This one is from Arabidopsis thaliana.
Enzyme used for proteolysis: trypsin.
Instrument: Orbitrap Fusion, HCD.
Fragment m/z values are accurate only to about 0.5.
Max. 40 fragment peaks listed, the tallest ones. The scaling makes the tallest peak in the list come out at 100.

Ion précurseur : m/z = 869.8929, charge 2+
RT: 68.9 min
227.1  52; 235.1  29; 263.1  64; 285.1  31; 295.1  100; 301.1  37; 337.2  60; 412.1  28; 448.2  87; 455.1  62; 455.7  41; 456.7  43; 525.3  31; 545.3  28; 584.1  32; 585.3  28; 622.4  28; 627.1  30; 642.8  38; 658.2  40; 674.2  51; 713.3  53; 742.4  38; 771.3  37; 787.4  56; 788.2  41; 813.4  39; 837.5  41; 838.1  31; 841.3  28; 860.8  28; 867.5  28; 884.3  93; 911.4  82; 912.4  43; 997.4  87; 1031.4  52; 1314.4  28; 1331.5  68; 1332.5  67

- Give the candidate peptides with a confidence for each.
  * FDGQPELDEEGNILY (99%)

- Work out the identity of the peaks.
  {"235.1": "a2", "263.1": "b2", "295.1": "y2", "448.2": "b4", "545.3": "b5", "674.2": "b6", "787.4": "b7", "837.5": "y7", "860.8": "parent-H2O++", "1031.4": "b9", "1314.4": "b12-NH3", "1331.5": "b12", "1332.5": "b12 iso1"}

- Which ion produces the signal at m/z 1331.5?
  The peak at m/z 1331.5 is the ion b12, which here means the first 12 residues (FDGQPELDEEGN), charge 1+.

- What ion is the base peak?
  mz=295.1; ion=y2; description=the last 2 residues (LY), charge 1+

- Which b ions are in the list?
  b2, b4, b5, b6, b7, b9 and b12.

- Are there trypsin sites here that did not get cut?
  It has none.